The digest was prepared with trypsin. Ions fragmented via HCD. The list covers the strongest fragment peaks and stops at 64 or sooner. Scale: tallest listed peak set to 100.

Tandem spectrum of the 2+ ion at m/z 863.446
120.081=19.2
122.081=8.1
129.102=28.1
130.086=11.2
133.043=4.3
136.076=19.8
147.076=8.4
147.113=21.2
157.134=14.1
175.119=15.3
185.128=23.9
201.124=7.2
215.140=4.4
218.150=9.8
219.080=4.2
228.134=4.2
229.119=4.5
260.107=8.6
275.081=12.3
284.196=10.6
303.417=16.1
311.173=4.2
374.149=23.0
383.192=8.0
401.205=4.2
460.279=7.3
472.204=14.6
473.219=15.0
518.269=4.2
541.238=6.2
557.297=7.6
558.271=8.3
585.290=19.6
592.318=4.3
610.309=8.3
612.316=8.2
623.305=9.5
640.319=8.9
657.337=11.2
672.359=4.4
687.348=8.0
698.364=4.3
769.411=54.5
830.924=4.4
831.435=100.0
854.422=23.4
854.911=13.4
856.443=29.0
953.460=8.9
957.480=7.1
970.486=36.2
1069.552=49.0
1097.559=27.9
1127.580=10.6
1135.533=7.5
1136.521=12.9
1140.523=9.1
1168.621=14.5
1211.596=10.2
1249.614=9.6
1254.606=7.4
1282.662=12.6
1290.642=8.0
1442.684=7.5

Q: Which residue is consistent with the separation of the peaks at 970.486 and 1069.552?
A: The two peaks differ by 99.066; this matches valine (V), residue mass 99.068.

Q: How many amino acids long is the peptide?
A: Its length is 16 residues.

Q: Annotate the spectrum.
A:
129.102 y1-H2O
130.086 y1-NH3
133.043 imm C(cam)
147.113 y1
157.134 a2
185.128 b2
284.196 b3
374.149 internal VC(+57.02)N
460.279 y4
473.219 internal VC(+57.02)NV
541.238 b5-NH3
557.297 y5-H2O
558.271 b5
623.305 internal PPDEAI
640.319 b6-NH3
657.337 b6
672.359 y6
769.411 y7
856.443 y8
953.460 y9-NH3
957.480 b9
970.486 y9
1069.552 y10
1168.621 y11
1282.662 y12
1442.684 y13

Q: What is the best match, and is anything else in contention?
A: AIVC(+57.02)NVVNSPPDEAIK (near certain)

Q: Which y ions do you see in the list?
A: y1, y4, y6, y7, y8, y9, y10, y11, y12 and y13.

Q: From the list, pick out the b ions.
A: b2, b3, b5, b6 and b9.

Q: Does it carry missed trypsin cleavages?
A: There are none.

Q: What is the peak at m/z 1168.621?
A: Ion y11 is the peak at m/z 1168.621: the last 11 residues (VVNSPPDEAIK), charge 1+.